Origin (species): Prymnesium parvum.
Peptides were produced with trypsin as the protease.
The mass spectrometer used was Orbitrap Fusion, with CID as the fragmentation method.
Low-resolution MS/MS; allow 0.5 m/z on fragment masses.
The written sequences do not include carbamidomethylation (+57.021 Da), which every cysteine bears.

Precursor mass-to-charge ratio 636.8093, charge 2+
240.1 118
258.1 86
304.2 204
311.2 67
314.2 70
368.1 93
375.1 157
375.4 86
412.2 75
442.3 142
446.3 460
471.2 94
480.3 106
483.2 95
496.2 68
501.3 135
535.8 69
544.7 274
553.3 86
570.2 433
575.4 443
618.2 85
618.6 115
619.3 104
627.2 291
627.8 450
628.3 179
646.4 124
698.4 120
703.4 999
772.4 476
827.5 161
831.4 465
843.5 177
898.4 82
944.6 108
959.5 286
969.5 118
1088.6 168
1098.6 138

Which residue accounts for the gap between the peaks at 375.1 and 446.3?
A gap of 71.2 fits alanine (A), residue mass 71.0.

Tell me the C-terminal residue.
Arginine, R.

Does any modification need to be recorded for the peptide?
No, there is none to report.

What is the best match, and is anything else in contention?
* ALEQQGAEAAER: 99%

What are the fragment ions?
- 703.4: y7
- 831.4: y8
- 446.3: y4
- 627.8: precursor-H2O++
- 575.4: y5
- 570.2: b5
- 959.5: y9
- 544.7: y10++
- 304.2: y2
- 1088.6: y10
- 827.5: b8
- 375.1: y3
- 442.3: b4
- 1098.6: b11
- 646.4: y6
- 698.4: b7
- 969.5: b10
- 480.3: y9++
- 553.3: b5-NH3
- 898.4: b9
- 314.2: b3
- 535.8: y10-H2O++

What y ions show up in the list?
y2, y3, y4, y5, y6, y7, y8, y9 and y10.